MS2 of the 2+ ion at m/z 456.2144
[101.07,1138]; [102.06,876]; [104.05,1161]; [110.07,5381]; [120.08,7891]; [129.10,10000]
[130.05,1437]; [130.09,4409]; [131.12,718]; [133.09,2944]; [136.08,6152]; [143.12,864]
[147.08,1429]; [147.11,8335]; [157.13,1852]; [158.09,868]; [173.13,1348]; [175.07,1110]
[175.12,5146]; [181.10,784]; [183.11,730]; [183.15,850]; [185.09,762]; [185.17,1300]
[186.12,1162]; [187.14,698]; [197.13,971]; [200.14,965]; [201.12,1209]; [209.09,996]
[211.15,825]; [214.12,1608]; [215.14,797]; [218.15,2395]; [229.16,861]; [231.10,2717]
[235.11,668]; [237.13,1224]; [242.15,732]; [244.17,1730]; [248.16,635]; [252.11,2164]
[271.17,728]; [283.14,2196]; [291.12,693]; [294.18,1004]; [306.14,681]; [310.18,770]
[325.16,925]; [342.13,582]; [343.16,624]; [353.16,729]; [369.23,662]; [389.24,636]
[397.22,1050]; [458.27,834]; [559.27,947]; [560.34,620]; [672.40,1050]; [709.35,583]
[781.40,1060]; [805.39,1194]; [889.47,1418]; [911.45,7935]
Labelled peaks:
147.11 → y1
218.15 → y2
559.27 → y5
252.11 → b2
353.16 → b3
129.10 → y1-H2O
130.09 → y1-NH3
200.14 → y2-H2O
201.12 → y2-NH3
325.16 → a3
342.13 → int. PED
102.06 → Imm-E
110.07 → Imm-H
Candidate sequences:
* HNTPEDAK [95%]
Modified residues: none | Precursor error: -0.2 ppm | Explained intensity: 33% | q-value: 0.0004 | Measured neutral mass: 910.414 Da | Residues whose order the peaks leave open: H1-N2, P4-D6

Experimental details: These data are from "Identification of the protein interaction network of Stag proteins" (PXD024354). The sample was prepared from Homo sapiens. Sample details: strain: HCT116 RAD21-mAID-mClover OsTIR1; material: chromatin-bound protein immunoprecipitate. The proteins had been digested by trypsin. MS/MS acquired on Q Exactive. Peaks come from MaxQuant's processed lists, in which most multiply charged fragments are given as 1+.